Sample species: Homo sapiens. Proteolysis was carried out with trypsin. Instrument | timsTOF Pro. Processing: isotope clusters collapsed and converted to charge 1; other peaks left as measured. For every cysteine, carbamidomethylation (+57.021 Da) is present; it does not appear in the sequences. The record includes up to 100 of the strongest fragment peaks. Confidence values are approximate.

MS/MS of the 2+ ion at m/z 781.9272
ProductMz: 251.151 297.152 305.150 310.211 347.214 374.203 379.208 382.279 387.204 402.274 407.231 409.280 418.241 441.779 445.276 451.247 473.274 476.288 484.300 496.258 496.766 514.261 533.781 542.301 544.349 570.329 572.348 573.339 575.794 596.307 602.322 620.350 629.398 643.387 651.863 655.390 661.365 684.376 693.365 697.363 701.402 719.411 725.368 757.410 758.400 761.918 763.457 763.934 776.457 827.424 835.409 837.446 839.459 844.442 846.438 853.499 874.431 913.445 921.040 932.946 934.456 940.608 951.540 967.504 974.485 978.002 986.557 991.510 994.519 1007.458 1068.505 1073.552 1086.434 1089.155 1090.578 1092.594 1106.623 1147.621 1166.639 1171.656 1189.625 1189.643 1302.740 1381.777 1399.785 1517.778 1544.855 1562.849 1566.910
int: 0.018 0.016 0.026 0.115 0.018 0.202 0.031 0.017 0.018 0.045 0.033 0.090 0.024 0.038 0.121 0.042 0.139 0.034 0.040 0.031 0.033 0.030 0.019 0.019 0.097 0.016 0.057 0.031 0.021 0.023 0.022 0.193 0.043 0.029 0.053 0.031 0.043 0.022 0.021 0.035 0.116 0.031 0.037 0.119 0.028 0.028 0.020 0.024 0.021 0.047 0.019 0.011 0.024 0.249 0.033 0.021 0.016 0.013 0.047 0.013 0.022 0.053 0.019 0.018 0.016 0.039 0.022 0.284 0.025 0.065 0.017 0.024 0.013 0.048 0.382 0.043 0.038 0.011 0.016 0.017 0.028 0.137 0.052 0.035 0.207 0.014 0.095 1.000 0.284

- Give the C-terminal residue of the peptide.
  R (arginine).

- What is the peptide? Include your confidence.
  * YPLVVFSHGLGAFR - 99%

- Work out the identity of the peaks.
  prec 1562.849, y10 1090.578, y9 991.510, y8 844.442, y13 1399.785, b3 374.203, y6 620.350, b4 473.274, y11 1189.643, y7 757.410, b6-H2O 701.402, internal PLV 310.211, a5 544.349, internal PLVV 409.280, b5 572.348, y12^2 651.863, y12 1302.740, y8-NH3 827.424, y13-H2O 1381.777, b6 719.411, y7^2 379.208, y9^2 496.258, y10-NH3 1073.552, y9-NH3 974.485

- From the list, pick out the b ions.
  b3, b4, b5 and b6.

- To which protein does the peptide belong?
  Platelet-activating factor acetylhydrolase (PLA2G7, Q13093), residues 144 to 157.

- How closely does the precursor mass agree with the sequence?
  The m/z calculates to 781.9275, so the error is -0.4 ppm.